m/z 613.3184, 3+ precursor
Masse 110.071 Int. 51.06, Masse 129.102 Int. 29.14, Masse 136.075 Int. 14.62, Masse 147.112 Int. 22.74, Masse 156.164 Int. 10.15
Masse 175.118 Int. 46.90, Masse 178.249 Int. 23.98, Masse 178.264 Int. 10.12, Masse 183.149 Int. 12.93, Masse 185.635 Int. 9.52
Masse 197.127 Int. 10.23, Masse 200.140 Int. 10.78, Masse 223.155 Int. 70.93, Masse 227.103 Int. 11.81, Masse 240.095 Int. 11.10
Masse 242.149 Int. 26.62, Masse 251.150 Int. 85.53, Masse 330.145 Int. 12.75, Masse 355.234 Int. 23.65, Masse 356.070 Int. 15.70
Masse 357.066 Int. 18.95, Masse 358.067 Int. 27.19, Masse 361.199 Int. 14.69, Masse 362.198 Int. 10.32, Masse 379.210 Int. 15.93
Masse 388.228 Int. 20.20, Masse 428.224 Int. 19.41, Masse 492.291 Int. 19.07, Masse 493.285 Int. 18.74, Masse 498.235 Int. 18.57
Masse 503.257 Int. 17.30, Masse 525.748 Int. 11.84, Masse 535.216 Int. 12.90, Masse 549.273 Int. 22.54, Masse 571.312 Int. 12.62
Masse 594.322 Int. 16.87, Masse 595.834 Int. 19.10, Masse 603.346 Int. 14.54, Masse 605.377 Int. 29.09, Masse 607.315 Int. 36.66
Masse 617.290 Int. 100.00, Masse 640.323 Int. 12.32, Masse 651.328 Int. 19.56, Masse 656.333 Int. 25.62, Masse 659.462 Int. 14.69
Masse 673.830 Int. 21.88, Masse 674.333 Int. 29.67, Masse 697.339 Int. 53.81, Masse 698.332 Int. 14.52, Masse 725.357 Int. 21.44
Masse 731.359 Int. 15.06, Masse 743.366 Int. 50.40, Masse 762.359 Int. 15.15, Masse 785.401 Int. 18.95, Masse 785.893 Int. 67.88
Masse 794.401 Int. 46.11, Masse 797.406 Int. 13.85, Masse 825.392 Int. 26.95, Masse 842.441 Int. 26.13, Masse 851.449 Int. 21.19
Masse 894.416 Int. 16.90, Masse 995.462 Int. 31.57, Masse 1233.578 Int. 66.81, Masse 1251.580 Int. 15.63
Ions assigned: [(175.12, "y1 +R"), (388.23, "y3 +VN"), (503.26, "y4 +D"), (640.32, "y5 +H"), (697.34, "y6 +G"), (825.39, "y7 +Q"), (1233.58, "y11"), (617.29, "y11^2"), (673.83, "y12^2 +L"), (794.40, "y14^2 +QL"), (251.15, "b2 +HL"), (379.21, "b3 +Q"), (492.29, "b4 +L"), (605.38, "b5 +L"), (571.31, "b10^2"), (785.40, "y14-H2O^2"), (785.89, "y14-NH3^2"), (842.44, "y15-NH3^2"), (361.20, "b3-H2O"), (223.16, "a2"), (607.32, "parent-H2O^3"), (242.15, "int(LQ)"), (355.23, "int(LQL)"), (110.07, "imm(H)"), (674.33, "y12^2 iso1")]
First choice: HLQLLPSSHQGHDVNR [confident]
Modified residues: none; Error: -0.5 ppm; Bond coverage: 10 of 15; Observed mass: 1836.933 Da

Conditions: Sample details: organism: Saccharomyces cerevisiae. Enzyme used for proteolysis: trypsin. Fragmentation by HCD.